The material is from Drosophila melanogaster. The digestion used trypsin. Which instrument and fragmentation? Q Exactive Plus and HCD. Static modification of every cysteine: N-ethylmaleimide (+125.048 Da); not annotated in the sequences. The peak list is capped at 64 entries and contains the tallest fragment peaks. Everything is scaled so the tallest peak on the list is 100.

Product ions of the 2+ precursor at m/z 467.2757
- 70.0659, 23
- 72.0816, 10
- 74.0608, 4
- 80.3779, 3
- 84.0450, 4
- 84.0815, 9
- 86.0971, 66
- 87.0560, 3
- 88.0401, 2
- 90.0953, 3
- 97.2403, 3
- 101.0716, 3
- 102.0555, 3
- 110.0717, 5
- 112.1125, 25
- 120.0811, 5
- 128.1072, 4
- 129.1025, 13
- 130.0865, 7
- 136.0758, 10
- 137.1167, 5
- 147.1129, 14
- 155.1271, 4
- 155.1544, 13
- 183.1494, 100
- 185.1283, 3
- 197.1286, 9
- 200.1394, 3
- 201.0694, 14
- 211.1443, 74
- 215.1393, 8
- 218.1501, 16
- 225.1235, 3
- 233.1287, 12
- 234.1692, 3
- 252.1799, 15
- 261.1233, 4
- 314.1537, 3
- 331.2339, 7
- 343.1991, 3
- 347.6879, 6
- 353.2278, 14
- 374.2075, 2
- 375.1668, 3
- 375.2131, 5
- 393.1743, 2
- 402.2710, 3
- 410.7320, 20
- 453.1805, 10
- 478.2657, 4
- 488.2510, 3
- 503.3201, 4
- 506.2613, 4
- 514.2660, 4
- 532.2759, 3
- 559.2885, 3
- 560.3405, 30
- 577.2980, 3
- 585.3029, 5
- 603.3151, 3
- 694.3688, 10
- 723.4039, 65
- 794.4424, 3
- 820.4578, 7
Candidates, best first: {"[Delta:H(2)C(2)]-LAYGTALAK": "more likely than not, 80%"}
Interpreted peaks:
- 70.0659, 23 [n/a]
- 72.0816, 10 [n/a]
- 74.0608, 4 [T immonium]
- 80.3779, 3 [n/a]
- 84.0450, 4 [n/a]
- 84.0815, 9 [K-NH3 immonium]
- 86.0971, 66 [L/I immonium]
- 87.0560, 3 [n/a]
- 88.0401, 2 [n/a]
- 90.0953, 3 [n/a]
- 97.2403, 3 [n/a]
- 101.0716, 3 [n/a]
- 102.0555, 3 [n/a]
- 110.0717, 5 [n/a]
- 112.1125, 25 [a1]
- 120.0811, 5 [n/a]
- 128.1072, 4 [n/a]
- 129.1025, 13 [y1-H2O]
- 130.0865, 7 [y1-NH3]
- 136.0758, 10 [Y immonium]
- 137.1167, 5 [n/a]
- 147.1129, 14 [y1]
- 155.1271, 4 [n/a]
- 155.1544, 13 [n/a]
- 183.1494, 100 [a2]
- 185.1283, 3 [int. AL]
- 197.1286, 9 [n/a]
- 200.1394, 3 [y2-H2O]
- 201.0694, 14 [n/a]
- 211.1443, 74 [b2]
- 215.1393, 8 [n/a]
- 218.1501, 16 [y2]
- 225.1235, 3 [n/a]
- 233.1287, 12 [n/a]
- 234.1692, 3 [n/a]
- 252.1799, 15 [n/a]
- 261.1233, 4 [n/a]
- 314.1537, 3 [n/a]
- 331.2339, 7 [y3]
- 343.1991, 3 [int. GTAL]
- 347.6879, 6 [n/a]
- 353.2278, 14 [n/a]
- 374.2075, 2 [b3]
- 375.1668, 3 [n/a]
- 375.2131, 5 [n/a]
- 393.1743, 2 [int. AYGT]
- 402.2710, 3 [y4]
- 410.7320, 20 [n/a]
- 453.1805, 10 [n/a]
- 478.2657, 4 [n/a]
- 488.2510, 3 [n/a]
- 503.3201, 4 [y5]
- 506.2613, 4 [n/a]
- 514.2660, 4 [b5-H2O]
- 532.2759, 3 [b5]
- 559.2885, 3 [n/a]
- 560.3405, 30 [y6]
- 577.2980, 3 [n/a]
- 585.3029, 5 [b6-H2O]
- 603.3151, 3 [b6]
- 694.3688, 10 [n/a]
- 723.4039, 65 [y7]
- 794.4424, 3 [y8]
- 820.4578, 7 [n/a]